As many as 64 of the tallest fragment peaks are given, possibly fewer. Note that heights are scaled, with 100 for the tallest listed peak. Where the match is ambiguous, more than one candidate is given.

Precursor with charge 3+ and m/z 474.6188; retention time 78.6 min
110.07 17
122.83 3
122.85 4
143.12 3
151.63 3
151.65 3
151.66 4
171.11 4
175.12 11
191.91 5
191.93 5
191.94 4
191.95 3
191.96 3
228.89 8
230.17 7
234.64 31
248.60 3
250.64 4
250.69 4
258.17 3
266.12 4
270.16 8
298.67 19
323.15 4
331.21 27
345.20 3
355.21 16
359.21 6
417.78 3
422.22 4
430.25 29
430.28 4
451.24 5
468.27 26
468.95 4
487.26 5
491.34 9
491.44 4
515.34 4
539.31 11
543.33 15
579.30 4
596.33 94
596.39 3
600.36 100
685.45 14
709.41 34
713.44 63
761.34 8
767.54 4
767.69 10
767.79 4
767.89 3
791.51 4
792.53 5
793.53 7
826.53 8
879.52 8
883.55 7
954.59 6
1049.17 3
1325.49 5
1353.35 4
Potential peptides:
#1 [TMT6plex]-EAIGLLGAHGVR [99%]
Mods: a TMT 6/10/11-plex tag on the N-terminus | Intensity explained: 78% | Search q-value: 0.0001 | Measured neutral mass: 1420.835 Da | Residues the ladder does not order: G10-V11
Fragment matches: 110.07 imm H, 143.12 internal IG-CO, 171.11 internal IG, 175.12 y(1), 230.17 whole tag, 234.64 y(4)²⁺, 266.12 internal GAH, 270.16 y(5)²⁺, 298.67 y(6)²⁺, 323.15 internal GAHG, 331.21 y(3), 355.21 y(7)²⁺, 359.21 b(1), 430.25 b(2), 451.24 y(4)-NH3, 468.27 y(4), 515.34 a(3), 539.31 y(5), 543.33 b(3), 579.30 y(6)-NH3, 596.33 y(6), 600.36 b(4), 685.45 a(5), 709.41 y(7), 713.44 b(5), 826.53 b(6), 879.52 y(9), 883.55 b(7)

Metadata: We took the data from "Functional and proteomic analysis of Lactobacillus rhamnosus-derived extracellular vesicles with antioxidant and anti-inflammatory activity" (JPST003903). Organism(s): Lacticaseibacillus rhamnosus. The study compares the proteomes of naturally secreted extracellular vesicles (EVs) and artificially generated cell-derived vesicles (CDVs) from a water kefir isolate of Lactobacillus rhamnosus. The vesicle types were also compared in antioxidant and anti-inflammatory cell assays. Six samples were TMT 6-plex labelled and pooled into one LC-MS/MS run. Peptides were generated by digestion with trypsin. Fragmentation type: HCD.